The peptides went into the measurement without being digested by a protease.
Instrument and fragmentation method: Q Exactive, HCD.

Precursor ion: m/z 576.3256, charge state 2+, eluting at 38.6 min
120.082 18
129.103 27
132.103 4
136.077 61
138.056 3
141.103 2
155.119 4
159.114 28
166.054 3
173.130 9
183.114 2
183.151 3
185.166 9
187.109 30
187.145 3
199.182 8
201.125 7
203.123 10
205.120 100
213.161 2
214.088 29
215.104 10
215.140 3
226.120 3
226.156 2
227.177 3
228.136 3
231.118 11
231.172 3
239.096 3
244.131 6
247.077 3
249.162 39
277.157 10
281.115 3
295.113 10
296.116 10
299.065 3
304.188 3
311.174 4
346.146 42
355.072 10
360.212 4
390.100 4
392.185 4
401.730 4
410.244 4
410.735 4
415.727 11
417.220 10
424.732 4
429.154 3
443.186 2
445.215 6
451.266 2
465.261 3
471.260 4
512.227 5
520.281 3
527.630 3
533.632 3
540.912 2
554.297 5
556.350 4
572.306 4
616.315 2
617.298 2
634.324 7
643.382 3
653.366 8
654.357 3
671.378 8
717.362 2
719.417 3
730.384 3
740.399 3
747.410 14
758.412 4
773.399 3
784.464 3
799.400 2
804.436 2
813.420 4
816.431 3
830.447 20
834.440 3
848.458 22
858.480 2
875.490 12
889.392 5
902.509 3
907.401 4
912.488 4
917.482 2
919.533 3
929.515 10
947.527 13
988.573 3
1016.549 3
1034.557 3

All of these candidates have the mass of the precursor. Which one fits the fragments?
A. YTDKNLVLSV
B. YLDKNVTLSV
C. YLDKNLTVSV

C fits best.

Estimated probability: 99%
Peak labels:
m/z 136.077: Y immonium
m/z 173.130: int(TV-CO)
m/z 183.114: int(TV-H2O)
m/z 187.109: y2-H2O
m/z 187.145: int(LT-CO)
m/z 201.125: int(TV)
m/z 205.120: y2
m/z 215.140: int(LT)
m/z 228.136: int(NL)
m/z 244.131: int(DK)
m/z 249.162: a2
m/z 277.157: b2
m/z 304.188: y3
m/z 392.185: b3
m/z 415.727: b7-H2O^2
m/z 424.732: b7^2
m/z 465.261: b8-H2O^2
m/z 471.260: int(LDKN)
m/z 520.281: b4
m/z 616.315: b5-H2O
m/z 617.298: b5-NH3
m/z 634.324: b5
m/z 719.417: a6
m/z 730.384: b6-NH3
m/z 747.410: b6
m/z 830.447: b7-H2O
m/z 848.458: b7
m/z 875.490: y8
m/z 919.533: a8
m/z 929.515: b8-H2O
m/z 947.527: b8
m/z 988.573: y9
m/z 1016.549: b9-H2O
m/z 1034.557: b9